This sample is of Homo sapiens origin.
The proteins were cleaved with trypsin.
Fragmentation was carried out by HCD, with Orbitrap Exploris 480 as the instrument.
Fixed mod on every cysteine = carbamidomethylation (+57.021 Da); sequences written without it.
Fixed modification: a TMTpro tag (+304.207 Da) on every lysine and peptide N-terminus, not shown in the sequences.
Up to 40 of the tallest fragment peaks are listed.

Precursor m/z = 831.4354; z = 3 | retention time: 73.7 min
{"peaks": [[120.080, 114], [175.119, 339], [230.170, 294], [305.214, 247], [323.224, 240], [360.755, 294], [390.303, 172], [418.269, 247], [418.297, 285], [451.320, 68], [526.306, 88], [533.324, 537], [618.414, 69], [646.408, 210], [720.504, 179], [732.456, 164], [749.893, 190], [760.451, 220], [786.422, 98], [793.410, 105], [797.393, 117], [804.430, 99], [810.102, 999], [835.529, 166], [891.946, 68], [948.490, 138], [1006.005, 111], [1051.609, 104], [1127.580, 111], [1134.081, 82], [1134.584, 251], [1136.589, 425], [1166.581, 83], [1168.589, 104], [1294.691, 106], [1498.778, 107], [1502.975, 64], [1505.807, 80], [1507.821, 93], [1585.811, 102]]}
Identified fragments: y1 +R = 175.119, y3 +LK = 720.504, y3++ = 360.755, y4 +D = 835.529, y4++ = 418.269, y6 +TD = 1051.609, y6++ = 526.306, y8 +NE = 1294.691, y10 +GF = 1498.778, y10++ = 749.893, y11 +S = 1585.811, y11++ = 793.410, b1 +I = 418.297, b2 +D = 533.324, b3 +I = 646.408, b4 +N = 760.451, a1 = 390.303, a3 = 618.414, a4 = 732.456, p-CH4SO+++ = 810.102, imm. F = 120.080, whole tag = 305.214
Call: IDINM[Oxidation]SGFNETDDLKR
Certainty: 99%
Modified residues: oxidation on M5
Molecular formula: C94[13C]14H176N24[15N]4O36S
Calculated monoisotopic mass: 2491.2874 Da
Backbone bonds with an ion: 11 of 15
Protein: Plastin-3 (PLS3, P13797)
Position in protein: 321-336
Organism: Homo sapiens
Measured neutral mass: 2491.284 Da
Order taken from the database: G7-F8, N9-E10, T11-D12, L14-K15